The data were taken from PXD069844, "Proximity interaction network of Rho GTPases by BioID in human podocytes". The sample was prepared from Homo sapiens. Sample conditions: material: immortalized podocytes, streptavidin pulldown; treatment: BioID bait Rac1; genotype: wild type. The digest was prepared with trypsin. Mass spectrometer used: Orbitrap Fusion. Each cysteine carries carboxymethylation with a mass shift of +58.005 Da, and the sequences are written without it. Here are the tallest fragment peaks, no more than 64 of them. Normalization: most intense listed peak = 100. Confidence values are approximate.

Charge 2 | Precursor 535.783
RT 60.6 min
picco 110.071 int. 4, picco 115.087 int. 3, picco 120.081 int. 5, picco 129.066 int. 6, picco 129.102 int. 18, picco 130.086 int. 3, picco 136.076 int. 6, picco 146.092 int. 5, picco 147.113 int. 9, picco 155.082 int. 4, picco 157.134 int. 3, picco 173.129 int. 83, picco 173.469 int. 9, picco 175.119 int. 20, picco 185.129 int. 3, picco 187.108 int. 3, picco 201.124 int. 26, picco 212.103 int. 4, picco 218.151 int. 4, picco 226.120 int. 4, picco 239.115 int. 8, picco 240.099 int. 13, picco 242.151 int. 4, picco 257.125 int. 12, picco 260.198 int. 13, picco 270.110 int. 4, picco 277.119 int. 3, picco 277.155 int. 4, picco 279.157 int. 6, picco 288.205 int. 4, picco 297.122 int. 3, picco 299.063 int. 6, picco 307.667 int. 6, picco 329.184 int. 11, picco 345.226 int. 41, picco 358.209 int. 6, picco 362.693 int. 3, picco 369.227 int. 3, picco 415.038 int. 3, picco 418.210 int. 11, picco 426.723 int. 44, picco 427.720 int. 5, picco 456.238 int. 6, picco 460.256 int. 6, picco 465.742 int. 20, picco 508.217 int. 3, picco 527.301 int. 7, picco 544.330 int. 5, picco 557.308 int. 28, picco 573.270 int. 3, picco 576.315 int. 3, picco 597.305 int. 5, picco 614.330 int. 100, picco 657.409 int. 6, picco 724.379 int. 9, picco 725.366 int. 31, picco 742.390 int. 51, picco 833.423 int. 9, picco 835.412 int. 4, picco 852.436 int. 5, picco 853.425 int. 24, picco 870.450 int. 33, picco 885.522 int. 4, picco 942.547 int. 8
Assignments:
| m/z | ion |
|---|---|
| 155.082 | int(GP) |
| 173.129 | a2+ |
| 175.119 | y1+ |
| 201.124 | b2+ |
| 242.151 | int(LQ) |
| 257.125 | int(QQ) |
| 270.110 | int(GPD) |
| 279.157 | y5++ |
| 288.205 | y2+ |
| 307.667 | y6++ |
| 329.184 | b3+ |
| 345.226 | y3+ |
| 362.693 | y7-H2O++ |
| 426.723 | y8-H2O++ |
| 460.256 | y4+ |
| 557.308 | y5+ |
| 597.305 | y6-NH3+ |
| 614.330 | y6+ |
| 724.379 | y7-H2O+ |
| 725.366 | y7-NH3+ |
| 742.390 | y7+ |
| 852.436 | y8-H2O+ |
| 853.425 | y8-NH3+ |
| 870.450 | y8+ |
Best hit: SLQQGPDGLR
Probability correct: 0.99
Modifications: none; Chemical formula: C44H75N15O16; Calculated monoisotopic mass: 1069.5516 Da; Intensity explained: 69%; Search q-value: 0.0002; Protein match: TRIO and F-actin-binding protein (TRIOBP, Q9H2D6); Location: 2179-2188; Order taken from the database: S1-L2